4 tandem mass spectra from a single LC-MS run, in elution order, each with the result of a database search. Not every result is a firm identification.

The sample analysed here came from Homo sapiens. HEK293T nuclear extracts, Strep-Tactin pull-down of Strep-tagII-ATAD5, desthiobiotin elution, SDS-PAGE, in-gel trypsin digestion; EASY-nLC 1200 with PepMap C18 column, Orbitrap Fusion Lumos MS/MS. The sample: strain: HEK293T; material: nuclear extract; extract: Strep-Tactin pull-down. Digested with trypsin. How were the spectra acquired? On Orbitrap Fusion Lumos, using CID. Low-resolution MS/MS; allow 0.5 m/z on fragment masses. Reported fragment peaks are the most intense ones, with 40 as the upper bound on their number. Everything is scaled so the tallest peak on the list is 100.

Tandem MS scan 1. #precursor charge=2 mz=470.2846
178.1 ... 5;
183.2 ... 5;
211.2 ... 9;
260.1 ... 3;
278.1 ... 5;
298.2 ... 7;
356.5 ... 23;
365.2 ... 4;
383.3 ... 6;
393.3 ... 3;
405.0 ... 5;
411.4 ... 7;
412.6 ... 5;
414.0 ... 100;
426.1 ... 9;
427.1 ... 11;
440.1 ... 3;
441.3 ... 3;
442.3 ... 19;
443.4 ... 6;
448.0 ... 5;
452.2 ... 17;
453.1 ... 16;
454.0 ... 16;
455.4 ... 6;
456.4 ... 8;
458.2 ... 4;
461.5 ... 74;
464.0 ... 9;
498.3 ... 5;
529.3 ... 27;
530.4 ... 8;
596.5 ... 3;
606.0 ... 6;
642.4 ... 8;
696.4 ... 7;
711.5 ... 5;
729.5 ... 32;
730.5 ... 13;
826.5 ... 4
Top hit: LPSLSPVAR, 0.85
Neutral mass: 938.555 Da
Residues whose order the peaks leave open: P6-R9
Marked peaks: 442.3 = y4, 529.3 = y5, 642.4 = y6, 729.5 = y7, 365.2 = y7++, 826.5 = y8, 414.0 = y8++, 211.2 = b2, 298.2 = b3, 411.4 = b4, 498.3 = b5, 711.5 = y7-H2O, 356.5 = y7-H2O++, 393.3 = b4-H2O, 183.2 = a2, 383.3 = a4, 461.5 = p-H2O++, 443.4 = y4 M+1, 530.4 = y5 M+1, 730.5 = y7 M+1

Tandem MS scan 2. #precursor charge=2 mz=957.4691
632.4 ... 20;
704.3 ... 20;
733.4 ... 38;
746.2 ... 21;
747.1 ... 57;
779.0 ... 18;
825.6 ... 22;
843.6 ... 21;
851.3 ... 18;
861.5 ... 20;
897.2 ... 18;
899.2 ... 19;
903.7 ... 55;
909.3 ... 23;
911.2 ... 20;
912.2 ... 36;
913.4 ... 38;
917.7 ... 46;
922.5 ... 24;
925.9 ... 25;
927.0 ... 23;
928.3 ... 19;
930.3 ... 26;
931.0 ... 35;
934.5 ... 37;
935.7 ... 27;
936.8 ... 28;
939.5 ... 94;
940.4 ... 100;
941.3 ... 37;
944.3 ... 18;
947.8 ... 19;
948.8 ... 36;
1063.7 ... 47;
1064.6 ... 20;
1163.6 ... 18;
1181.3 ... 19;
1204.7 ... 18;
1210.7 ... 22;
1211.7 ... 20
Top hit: none found
Neutral mass: 1912.924 Da

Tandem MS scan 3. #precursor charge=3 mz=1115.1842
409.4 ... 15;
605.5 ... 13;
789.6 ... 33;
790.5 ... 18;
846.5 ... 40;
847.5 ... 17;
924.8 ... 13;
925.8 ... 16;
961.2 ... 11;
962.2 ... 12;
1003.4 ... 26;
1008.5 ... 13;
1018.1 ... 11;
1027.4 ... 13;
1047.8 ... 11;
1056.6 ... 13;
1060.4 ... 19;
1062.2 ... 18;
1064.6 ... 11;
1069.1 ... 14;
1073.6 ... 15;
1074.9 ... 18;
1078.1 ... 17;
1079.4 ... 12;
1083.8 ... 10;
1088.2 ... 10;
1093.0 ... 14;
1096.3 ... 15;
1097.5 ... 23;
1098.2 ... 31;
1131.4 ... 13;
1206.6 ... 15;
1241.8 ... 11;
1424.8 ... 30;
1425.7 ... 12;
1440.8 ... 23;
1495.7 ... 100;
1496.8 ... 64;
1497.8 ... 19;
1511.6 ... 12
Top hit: YAPPPC(cam)GGPEDVALAPC(cam)TAAAAC(cam)EAGPSPVYVK, 0.60
Neutral mass: 3342.531 Da
Marked peaks: 409.4 = y3, 605.5 = y5, 789.6 = y7, 846.5 = y8, 1206.6 = y11, 1424.8 = b14, 1495.7 = b15, 790.5 = y7 M+1, 847.5 = y8 M+1, 1425.7 = b14 M+1, 1496.8 = b15 M+1

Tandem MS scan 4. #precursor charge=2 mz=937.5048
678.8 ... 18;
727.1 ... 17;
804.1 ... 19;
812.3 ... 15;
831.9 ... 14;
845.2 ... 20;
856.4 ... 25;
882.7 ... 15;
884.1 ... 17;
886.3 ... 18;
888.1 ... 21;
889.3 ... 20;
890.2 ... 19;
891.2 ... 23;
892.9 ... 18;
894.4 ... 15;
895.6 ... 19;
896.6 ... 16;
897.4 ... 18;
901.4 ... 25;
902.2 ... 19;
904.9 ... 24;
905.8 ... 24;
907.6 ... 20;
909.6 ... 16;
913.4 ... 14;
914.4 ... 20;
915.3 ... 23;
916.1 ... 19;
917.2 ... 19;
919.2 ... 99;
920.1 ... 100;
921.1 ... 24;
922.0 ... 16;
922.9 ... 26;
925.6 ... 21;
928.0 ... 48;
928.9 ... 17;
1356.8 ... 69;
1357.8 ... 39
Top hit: AGYIIPLQGPGLTTTESR, 0.30
Neutral mass: 1872.995 Da
Marked peaks: 1356.8 = y13, 678.8 = y13++, 856.4 = b8, 913.4 = b9, 895.6 = b9-H2O, 1357.8 = y13 M+1